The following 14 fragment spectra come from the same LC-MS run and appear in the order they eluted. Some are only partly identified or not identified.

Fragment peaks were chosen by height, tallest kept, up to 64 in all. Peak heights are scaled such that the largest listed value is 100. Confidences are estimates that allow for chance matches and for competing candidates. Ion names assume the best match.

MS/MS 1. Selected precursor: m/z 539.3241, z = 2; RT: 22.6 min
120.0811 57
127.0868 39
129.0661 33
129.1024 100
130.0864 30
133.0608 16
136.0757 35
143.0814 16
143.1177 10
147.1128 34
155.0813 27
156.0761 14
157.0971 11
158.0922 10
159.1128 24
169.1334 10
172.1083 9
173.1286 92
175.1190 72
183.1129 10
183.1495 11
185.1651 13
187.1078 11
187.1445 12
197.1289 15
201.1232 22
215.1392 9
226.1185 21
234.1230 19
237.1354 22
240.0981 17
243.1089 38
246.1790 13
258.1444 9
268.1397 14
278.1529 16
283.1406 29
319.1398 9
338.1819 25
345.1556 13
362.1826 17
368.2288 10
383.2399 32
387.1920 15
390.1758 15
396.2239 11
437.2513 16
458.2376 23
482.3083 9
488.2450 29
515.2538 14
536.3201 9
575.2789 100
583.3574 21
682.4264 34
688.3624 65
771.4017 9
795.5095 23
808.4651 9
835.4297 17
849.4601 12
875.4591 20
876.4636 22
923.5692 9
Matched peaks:
  127.0868 a2
  129.1024 y1-H2O
  130.0864 y1-NH3
  147.1128 y1
  155.0813 b2
  246.1790 y2
  283.1406 b3
  338.1819 int(TVH)
  368.2288 a4
  383.2399 y3
  396.2239 b4
  437.2513 int(VTVH)
  482.3083 y4
  583.3574 y5
  682.4264 y6
  795.5095 y7
  923.5692 y8
Peptide candidates:
  GPQLVTVHVK: secure, 99%
PTMs: none
Calculated monoisotopic mass: 1076.6342 Da
Precursor mass error: -0.5 ppm
Precursor neutral mass: 1076.634 Da
Residues whose order the peaks leave open: G1-P2

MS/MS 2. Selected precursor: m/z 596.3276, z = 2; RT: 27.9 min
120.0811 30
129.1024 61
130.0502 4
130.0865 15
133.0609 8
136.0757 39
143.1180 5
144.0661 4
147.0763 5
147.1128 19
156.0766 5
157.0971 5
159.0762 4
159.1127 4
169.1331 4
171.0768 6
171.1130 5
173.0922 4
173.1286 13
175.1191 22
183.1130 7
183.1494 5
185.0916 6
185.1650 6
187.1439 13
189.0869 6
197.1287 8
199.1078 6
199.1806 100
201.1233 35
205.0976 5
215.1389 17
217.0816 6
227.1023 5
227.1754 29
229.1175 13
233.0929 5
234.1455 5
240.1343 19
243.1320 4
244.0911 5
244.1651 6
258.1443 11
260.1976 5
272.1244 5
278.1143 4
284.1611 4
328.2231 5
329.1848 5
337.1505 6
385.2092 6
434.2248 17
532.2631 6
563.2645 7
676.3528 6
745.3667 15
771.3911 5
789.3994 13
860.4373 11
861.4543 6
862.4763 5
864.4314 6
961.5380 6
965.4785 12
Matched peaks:
  159.0762 y2-H2O
  199.1806 a2
  227.1754 b2
  328.2231 b3
  329.1848 int(KEA)
  434.2248 y4
  563.2645 y5
  676.3528 y6
  864.4314 y8
  965.4785 y9
Peptide candidates:
  IITSTLEKEAS: favoured, 80%
Precursor neutral mass: 1190.641 Da

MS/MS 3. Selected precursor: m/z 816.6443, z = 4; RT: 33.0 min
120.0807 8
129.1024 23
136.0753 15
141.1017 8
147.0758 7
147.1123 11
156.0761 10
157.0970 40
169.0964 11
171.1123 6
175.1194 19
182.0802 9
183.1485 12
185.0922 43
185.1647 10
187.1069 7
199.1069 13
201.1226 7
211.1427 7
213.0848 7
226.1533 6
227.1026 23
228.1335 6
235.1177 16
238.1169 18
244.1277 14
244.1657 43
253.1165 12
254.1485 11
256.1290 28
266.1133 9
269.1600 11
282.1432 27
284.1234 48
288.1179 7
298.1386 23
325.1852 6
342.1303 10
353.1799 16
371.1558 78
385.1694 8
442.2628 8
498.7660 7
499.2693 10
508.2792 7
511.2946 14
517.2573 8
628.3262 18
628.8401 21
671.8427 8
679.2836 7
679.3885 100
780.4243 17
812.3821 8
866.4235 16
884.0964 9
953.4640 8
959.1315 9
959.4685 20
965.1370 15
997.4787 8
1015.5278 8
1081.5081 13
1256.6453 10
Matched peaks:
  141.1017 int(PA-CO)
  157.0970 a2
  169.0964 int(PA)
  171.1123 int(TP-CO)
  175.1194 y1
  185.0922 b2
  199.1069 int(TP)
  201.1226 int(LS)
  213.0848 int(DP)
  227.1026 int(PE)
  228.1335 a3
  235.1177 int(PH)
  238.1169 b3-H2O
  256.1290 b3
  284.1234 int(PAD)
  288.1179 int(EAS)
  298.1386 int(PEA)
  342.1303 int(DPE)
  371.1558 b4
  385.1694 int(PEAS)
  498.7660 y10-H2O^2
  499.2693 y10-NH3^2
  511.2946 y5
  628.3262 y13^2
  671.8427 y14^2
  679.3885 y7
  780.4243 y8
  812.3821 parent-NH3^4
  965.1370 y29^3
Peptide candidates:
  SPADPEASGTTELSHEQALSPGSPHTPAPPAAR: probable, 90%
PTMs: none
Calculated monoisotopic mass: 3262.5491 Da
Precursor mass error: -0.3 ppm
Precursor neutral mass: 3262.548 Da
Residues whose order the peaks leave open: S1-P2, P5-L19, P21-H25, P27-A28, P29-A32

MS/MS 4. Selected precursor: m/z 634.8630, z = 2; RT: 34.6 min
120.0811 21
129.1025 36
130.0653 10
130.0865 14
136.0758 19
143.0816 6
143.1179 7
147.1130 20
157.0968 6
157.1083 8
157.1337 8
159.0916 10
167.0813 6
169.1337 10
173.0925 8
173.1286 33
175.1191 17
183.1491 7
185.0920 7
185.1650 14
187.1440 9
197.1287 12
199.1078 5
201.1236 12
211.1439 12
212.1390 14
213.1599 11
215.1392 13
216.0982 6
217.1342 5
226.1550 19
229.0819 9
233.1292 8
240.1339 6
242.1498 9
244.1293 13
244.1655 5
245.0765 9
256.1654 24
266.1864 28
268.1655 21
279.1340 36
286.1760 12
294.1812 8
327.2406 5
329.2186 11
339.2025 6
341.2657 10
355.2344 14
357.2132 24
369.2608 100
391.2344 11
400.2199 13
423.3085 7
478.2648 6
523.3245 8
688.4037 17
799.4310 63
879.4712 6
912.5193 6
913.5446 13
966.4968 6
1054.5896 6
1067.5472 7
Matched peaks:
  157.1083 y1-H2O
  175.1191 y1
  187.1440 a2
  197.1287 b2-H2O
  215.1392 b2
  244.1293 int(TAA)
  256.1654 int(AAI)
  268.1655 b3-H2O
  286.1760 b3
  329.2186 a4
  339.2025 b4-H2O
  357.2132 b4
  400.2199 y7^2
  799.4310 y7
  912.5193 y8
  1054.5896 y10
Peptide candidates:
  LTAAIPPESLTR: favoured, 80%
Precursor neutral mass: 1267.711 Da

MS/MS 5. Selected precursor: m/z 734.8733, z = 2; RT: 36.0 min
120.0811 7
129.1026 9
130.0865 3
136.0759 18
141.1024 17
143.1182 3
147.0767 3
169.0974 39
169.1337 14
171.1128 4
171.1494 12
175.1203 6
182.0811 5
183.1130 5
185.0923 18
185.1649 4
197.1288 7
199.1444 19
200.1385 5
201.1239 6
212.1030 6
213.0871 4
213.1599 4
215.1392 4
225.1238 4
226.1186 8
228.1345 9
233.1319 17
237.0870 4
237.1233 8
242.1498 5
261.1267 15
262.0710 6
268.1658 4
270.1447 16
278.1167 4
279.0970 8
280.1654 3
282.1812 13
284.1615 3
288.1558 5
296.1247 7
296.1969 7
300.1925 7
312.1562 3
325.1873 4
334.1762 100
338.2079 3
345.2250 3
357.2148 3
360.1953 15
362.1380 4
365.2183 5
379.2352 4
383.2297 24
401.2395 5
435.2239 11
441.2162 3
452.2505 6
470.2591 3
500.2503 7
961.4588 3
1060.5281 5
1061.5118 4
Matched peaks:
  136.0759 immonium Y
  182.0811 y1
  197.1288 b2-CH4SO
  233.1319 a2
  261.1267 b2
  279.0970 y2-NH3
  296.1247 y2
  296.1969 b3-CH4SO
  360.1953 b3
  961.4588 b8
  1060.5281 b9
Peptide candidates:
  M[Oxidation]LVQDKTEVLNY: favoured, 70%
Precursor neutral mass: 1467.732 Da

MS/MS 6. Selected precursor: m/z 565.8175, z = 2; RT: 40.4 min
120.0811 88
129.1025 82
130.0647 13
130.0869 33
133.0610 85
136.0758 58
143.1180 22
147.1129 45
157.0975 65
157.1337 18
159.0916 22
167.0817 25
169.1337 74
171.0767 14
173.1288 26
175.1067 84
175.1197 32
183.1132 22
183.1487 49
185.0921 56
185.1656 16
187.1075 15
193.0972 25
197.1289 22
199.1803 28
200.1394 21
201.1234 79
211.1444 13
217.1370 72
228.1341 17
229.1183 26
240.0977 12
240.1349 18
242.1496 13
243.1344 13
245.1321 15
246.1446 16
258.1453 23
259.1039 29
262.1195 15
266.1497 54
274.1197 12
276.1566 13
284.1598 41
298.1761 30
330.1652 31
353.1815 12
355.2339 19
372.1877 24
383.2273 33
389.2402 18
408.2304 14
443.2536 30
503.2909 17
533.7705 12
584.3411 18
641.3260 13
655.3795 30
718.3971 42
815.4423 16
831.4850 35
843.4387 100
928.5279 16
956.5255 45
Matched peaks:
  157.0975 y2-H2O
  175.1067 y2
  183.1132 b2-NH3
  200.1394 b2
  284.1598 b6-NH3^2
  584.3411 b6
  655.3795 b7
  815.4423 a9
  843.4387 b9
  928.5279 a10
  956.5255 b10
Peptide candidates:
  KADIGVAMGIVG: favoured, 75%
Precursor neutral mass: 1129.620 Da

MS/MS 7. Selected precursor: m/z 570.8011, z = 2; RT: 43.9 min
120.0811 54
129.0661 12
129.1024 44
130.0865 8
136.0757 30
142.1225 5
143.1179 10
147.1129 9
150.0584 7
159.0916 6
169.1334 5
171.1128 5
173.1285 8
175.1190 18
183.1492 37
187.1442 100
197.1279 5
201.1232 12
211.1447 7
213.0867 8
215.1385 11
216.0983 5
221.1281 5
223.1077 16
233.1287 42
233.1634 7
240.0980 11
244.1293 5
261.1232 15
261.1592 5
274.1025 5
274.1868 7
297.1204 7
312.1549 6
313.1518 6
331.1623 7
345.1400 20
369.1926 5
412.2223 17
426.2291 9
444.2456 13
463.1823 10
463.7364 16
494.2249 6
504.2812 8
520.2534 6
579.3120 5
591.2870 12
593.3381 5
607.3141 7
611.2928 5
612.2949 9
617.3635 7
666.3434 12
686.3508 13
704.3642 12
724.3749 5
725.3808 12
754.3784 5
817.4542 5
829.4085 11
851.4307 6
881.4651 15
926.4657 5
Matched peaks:
  120.0811 immonium F
  136.0757 immonium Y
  187.1442 a2
  197.1279 b2-H2O
  215.1385 b2
  223.1077 y2
  313.1518 int(SDK-H2O)
  331.1623 int(SDK)
  444.2456 int(SDKL)
  463.1823 int(PYSD)
  463.7364 y8^2
  494.2249 int(YSDK)
  504.2812 int(DKLF)
  579.3120 y5
  666.3434 y6
  704.3642 int(PYSDKL)
  829.4085 y7
  926.4657 y8
Peptide candidates:
  TIPYSDKLFG: favoured, 80%
Precursor neutral mass: 1139.588 Da

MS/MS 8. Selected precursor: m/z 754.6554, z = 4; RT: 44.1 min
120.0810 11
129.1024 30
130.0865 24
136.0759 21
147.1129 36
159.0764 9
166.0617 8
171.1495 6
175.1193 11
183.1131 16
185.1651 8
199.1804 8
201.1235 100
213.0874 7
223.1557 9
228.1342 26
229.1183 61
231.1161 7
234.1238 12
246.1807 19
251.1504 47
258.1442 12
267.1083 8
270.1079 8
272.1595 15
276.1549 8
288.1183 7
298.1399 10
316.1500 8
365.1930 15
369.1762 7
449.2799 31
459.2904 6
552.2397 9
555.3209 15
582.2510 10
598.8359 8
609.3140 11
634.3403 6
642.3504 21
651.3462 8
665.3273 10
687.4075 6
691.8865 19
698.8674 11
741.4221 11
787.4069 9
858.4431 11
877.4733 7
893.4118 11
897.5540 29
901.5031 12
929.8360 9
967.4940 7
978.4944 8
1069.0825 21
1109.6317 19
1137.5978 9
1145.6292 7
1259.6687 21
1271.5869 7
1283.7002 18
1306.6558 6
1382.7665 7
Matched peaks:
  129.1024 y1-H2O
  130.0865 y1-NH3
  147.1129 y1
  159.0764 int(SA)
  201.1235 a2
  213.0874 int(PD)
  229.1183 b2
  246.1807 y2
  258.1442 int(SAV)
  267.1083 int(EH)
  270.1079 int(ESA-H2O)
  272.1595 int(SAL)
  288.1183 int(ESA)
  298.1399 b3-H2O
  316.1500 b3
  369.1762 b4-H2O
  449.2799 y8^2
  555.3209 y10^2
  598.8359 y11^2
  642.3504 y12^2
  687.4075 y6
  691.8865 y13^2
  741.4221 y14^2
  897.5540 y8
  929.8360 y27^3
  1069.0825 y21^2
  1109.6317 y10
  1137.5978 y22^2
  1283.7002 y12
  1382.7665 y13
Peptide candidates:
  VESALIEHPSIAESAVVSSPDPIRGEVVK: probable, 90%
PTMs: none
Calculated monoisotopic mass: 3014.5924 Da
Precursor mass error: +0.0 ppm
Precursor neutral mass: 3014.592 Da
Residues whose order the peaks leave open: V1-E2, A4-E7, P9-A15, P20-D21, P22-I23, R24-V27

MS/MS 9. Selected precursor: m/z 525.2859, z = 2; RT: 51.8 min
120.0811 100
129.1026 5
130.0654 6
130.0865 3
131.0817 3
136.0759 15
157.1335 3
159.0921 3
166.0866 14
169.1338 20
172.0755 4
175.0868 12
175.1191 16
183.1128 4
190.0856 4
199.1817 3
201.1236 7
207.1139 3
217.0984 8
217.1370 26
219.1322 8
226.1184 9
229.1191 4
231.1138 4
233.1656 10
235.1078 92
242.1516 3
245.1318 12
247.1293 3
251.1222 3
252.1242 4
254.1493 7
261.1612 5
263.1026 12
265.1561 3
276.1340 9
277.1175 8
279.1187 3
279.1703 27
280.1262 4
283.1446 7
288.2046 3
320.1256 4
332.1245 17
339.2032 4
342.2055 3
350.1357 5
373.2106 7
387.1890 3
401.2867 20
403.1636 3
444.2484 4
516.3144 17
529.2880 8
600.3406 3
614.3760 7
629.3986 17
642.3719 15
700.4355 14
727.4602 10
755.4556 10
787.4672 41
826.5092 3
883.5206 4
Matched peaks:
  120.0811 immonium F
  175.1191 y1
  201.1236 int(ID-CO)
  229.1191 int(ID)
  235.1078 a2
  263.1026 b2
  288.2046 y2
  332.1245 b3-H2O
  342.2055 y6-NH3^2
  350.1357 b3
  387.1890 int(SAID)
  401.2867 y3
  403.1636 b4-H2O
  516.3144 y4
  629.3986 y5
  700.4355 y6
  787.4672 y7
Peptide candidates:
  DFSAIDLIR: secure, 99%
PTMs: none
Calculated monoisotopic mass: 1048.5553 Da
Precursor mass error: +1.8 ppm
Precursor neutral mass: 1048.557 Da
Residues whose order the peaks leave open: D1-F2

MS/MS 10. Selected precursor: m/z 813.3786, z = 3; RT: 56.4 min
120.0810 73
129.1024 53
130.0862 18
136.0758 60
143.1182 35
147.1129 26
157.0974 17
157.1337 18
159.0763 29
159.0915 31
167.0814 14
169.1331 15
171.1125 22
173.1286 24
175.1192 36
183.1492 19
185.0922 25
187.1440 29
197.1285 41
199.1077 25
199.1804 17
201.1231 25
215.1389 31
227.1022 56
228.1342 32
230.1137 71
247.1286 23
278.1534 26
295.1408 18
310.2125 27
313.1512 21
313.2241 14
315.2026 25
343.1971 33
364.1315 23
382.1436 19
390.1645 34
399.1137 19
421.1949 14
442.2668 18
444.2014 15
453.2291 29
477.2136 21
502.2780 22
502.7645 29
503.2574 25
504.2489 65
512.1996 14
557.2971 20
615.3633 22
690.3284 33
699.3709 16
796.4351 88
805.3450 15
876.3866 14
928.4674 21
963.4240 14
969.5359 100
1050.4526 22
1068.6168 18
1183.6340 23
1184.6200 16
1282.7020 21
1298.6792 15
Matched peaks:
  129.1024 y1-H2O
  130.0862 y1-NH3
  143.1182 a2
  147.1129 y1
  159.0915 immonium W
  171.1125 b2
  228.1342 b3
  278.1534 y2
  295.1408 int(PSQ-H2O)
  313.1512 int(PSQ)
  504.2489 y4
  557.2971 b6
  690.3284 y5
  876.3866 y7
  928.4674 b9
  963.4240 y8
  1050.4526 y9
Peptide candidates:
  GLGLESEELPSQM[Oxidation]SSADWPEMK at M+1: probable, 90%
PTMs: oxidation on M13
Calculated monoisotopic mass: 2436.0825 Da
Precursor neutral mass: 2437.114 Da (M+1 peak)
Residues whose order the peaks leave open: G1-L2, L4-S6, E7-L9, P10-M13, A16-D17, P19-E20

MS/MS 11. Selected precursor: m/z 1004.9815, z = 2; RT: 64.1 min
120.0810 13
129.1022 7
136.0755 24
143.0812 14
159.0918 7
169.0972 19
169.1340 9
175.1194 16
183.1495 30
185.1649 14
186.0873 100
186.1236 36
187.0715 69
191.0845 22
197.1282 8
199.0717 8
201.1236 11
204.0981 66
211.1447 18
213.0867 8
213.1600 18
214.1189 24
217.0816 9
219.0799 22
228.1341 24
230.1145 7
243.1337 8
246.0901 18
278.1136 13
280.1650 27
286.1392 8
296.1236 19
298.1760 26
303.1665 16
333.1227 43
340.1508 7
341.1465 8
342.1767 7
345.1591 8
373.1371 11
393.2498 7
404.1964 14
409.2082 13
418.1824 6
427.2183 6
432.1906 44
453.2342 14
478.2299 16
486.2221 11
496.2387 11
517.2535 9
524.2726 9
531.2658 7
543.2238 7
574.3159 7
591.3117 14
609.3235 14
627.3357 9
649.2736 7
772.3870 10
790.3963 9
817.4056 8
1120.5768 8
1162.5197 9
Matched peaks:
  136.0755 immonium Y
  186.0873 y2-H2O
  187.0715 y2-NH3
  199.0717 b2-H2O
  204.0981 y2
  217.0816 b2
  280.1650 int(SPL-H2O)
  286.1392 a3
  296.1236 b3-H2O
  298.1760 int(SPL)
  303.1665 y3
  333.1227 int(SMN)
  342.1767 int(NVQ)
  345.1591 int(MNV)
  373.1371 int(NEE)
  409.2082 b4-H2O
  427.2183 b4
  432.1906 int(VSMN)
  478.2299 int(SLYN)
  486.2221 int(NEEL)
  496.2387 b5-H2O
  609.3235 b6-H2O
  627.3357 b6
  772.3870 b7-H2O
  790.3963 b7
  1162.5197 b10
Peptide candidates:
  ESPLSLYNEELVSMNVQG: probable, 90%
PTMs: none
Calculated monoisotopic mass: 2007.9459 Da
Precursor mass error: +1.3 ppm
Precursor neutral mass: 2007.948 Da
Residues whose order the peaks leave open: E1-S2, P3-L4, S5-L6, N8-E10, L11-N15, Q17-G18

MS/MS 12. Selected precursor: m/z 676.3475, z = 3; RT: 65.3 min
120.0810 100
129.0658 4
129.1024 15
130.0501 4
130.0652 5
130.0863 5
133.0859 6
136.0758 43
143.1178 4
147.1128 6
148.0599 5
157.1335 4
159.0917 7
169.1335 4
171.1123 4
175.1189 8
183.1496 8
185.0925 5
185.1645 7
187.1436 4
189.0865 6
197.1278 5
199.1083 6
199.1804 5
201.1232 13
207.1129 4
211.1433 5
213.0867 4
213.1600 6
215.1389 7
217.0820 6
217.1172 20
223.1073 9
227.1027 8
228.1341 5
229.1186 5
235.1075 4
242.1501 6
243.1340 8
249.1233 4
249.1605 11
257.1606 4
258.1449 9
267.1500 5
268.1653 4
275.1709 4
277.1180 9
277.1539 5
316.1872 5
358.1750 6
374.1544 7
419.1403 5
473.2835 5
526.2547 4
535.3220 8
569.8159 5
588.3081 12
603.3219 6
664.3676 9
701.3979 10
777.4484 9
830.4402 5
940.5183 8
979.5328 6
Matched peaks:
  120.0810 immonium F
  129.1024 y1-H2O
  130.0863 y1-NH3
  136.0758 immonium Y
  147.1128 y1
  257.1606 y2-H2O
  258.1449 y2-NH3
  268.1653 y4^2
  275.1709 y2
  419.1403 int(TSDD)
  526.2547 b5-H2O
  535.3220 y4
  664.3676 y5
  777.4484 y6
  940.5183 y7
Peptide candidates:
  EEALTSDDLLYLEFLQK: probable, 90%
PTMs: none
Calculated monoisotopic mass: 2026.0147 Da
Precursor mass error: +3.0 ppm
Precursor neutral mass: 2026.021 Da
Residues whose order the peaks leave open: E1-L10, F14-L15

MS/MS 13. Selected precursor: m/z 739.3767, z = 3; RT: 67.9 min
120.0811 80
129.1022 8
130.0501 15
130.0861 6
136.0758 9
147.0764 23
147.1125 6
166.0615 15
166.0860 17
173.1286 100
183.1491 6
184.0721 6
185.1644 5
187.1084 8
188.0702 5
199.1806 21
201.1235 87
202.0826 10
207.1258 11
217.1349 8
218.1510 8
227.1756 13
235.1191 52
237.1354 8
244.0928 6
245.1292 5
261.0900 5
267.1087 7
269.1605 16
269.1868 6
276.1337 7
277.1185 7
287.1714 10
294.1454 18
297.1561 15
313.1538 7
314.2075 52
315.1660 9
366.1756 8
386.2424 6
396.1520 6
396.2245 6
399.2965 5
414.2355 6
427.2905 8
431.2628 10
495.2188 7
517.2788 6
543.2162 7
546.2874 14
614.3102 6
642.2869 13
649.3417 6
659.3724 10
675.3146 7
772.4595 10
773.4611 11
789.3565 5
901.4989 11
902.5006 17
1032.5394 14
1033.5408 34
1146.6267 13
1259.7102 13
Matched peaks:
  120.0811 immonium F
  166.0860 y1
  184.0721 b3-H2O
  202.0826 b3
  287.1714 a4
  297.1561 b4-H2O
  313.1538 y2
  315.1660 b4
  386.2424 a5
  396.2245 b5-H2O
  414.2355 b5
  789.3565 y6-H2O
Peptide candidates:
  GGSLVPHPFGISLFEEHVFF: probable, 85%
PTMs: none
Calculated monoisotopic mass: 2215.1102 Da
Precursor mass error: -0.9 ppm
Precursor neutral mass: 2215.108 Da
Residues whose order the peaks leave open: G1-S3, P6-V18

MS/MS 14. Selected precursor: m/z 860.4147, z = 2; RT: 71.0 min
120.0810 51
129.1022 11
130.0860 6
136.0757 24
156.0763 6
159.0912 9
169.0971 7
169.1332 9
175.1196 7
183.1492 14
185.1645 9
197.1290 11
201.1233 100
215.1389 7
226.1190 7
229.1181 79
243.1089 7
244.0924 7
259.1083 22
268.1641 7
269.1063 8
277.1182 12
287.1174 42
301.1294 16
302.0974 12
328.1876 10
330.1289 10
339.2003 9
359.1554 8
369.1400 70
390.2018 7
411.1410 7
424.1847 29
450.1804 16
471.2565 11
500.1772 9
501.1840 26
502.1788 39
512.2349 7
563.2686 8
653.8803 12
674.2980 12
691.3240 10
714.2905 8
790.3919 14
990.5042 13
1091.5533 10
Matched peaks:
  136.0757 immonium Y
  201.1233 a2
  229.1181 b2
  269.1063 y2-H2O
  287.1174 y2
  301.1294 int(YH)
  302.0974 int(DDA)
  328.1876 b3
  330.1289 int(VDD)
  450.1804 y3
  563.2686 y4
  674.2980 y5-NH3
  691.3240 y5
  790.3919 y6
  990.5042 y8
  1091.5533 y9
Peptide candidates:
  DLVDDATSLVQLYHM: secure, 99%
PTMs: none
Calculated monoisotopic mass: 1718.8185 Da
Precursor mass error: -2.1 ppm
Precursor neutral mass: 1718.815 Da
Residues whose order the peaks leave open: D1-L2, D4-A6, S8-L9, H14-M15

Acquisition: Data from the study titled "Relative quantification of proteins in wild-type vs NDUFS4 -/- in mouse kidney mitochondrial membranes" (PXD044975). The sample was sourced from Mus musculus. Sample details: material: kidney mitochondrial membranes; genotype: wild type; health: healthy; time: age 4-5 weeks. The peptides come from proteins digested with trypsin. Peptides were fragmented with HCD and the spectra were recorded on Q Exactive HF.